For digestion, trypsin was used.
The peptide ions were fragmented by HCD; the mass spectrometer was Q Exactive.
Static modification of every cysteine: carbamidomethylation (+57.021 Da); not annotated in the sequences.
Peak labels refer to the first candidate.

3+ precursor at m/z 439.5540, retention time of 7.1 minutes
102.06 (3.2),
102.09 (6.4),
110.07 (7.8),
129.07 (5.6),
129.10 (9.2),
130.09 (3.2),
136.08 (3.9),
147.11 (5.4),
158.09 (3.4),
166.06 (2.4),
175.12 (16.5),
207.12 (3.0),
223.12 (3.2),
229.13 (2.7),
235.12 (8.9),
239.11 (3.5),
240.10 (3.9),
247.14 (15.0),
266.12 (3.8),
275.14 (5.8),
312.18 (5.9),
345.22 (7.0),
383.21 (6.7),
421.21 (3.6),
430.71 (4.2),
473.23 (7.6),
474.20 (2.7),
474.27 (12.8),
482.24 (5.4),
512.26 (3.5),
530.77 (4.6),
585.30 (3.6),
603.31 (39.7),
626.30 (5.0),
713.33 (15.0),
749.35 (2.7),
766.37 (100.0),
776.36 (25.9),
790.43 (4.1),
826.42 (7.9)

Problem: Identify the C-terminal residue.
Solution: Arginine, R.

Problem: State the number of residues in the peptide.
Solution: 11 residues.

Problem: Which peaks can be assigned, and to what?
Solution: 175.12 -> y1, 312.18 -> y2, 383.21 -> y3, 512.26 -> y4, 626.30 -> y5, 713.33 -> y6, 826.42 -> y7, 482.24 -> y8(2+), 530.77 -> y9(2+), 158.09 -> y1-NH3, 239.11 -> b2-H2O, 240.10 -> b2-NH3, 473.23 -> b4-H2O, 229.13 -> a2, 102.06 -> imm. E, 110.07 -> imm. H

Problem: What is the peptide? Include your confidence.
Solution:
1) QQPHISNEAHR [99%]

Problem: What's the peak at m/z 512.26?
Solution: What appears at m/z 512.26 is y4, namely the last 4 residues (EAHR), charge 1+.

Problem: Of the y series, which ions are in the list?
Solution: y1, y2, y3, y4, y5, y6, y7, y8 and y9.